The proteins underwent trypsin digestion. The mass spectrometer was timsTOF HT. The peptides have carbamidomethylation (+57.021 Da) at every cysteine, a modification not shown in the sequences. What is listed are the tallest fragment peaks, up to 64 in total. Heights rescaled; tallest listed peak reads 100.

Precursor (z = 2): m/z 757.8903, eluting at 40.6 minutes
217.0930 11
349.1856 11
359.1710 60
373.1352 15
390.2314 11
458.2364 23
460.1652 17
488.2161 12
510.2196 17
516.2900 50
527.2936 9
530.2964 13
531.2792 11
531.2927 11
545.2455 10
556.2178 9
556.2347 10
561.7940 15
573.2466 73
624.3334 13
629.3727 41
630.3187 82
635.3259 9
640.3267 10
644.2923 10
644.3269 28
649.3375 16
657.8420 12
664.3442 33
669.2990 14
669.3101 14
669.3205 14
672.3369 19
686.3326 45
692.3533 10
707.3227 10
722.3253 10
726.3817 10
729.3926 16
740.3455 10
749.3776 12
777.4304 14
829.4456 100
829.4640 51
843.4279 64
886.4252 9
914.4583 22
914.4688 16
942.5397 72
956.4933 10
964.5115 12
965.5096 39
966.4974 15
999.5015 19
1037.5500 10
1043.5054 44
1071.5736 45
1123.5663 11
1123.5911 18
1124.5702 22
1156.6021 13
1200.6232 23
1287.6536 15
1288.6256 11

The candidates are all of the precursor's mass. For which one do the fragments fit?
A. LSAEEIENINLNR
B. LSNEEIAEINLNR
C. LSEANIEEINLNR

(B)

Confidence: almost certain, 99%
Annotated peaks: 373.1352 (NEE internal); 460.1652 (SNEE internal); 516.2900 (y(4)); 527.2936 (y(9)-H2O^2); 556.2178 (b(5)-NH3); 573.2466 (b(5)); 629.3727 (y(5)); 657.8420 (y(11)^2); 669.3101 (b(6)-NH3); 686.3326 (b(6)); 692.3533 (y(12)-H2O^2); 740.3455 (b(7)-NH3); 749.3776 (prec-NH3^2); 829.4456 (y(7)); 886.4252 (b(8)); 942.5397 (y(8)); 999.5015 (b(9)); 1071.5736 (y(9)); 1200.6232 (y(10))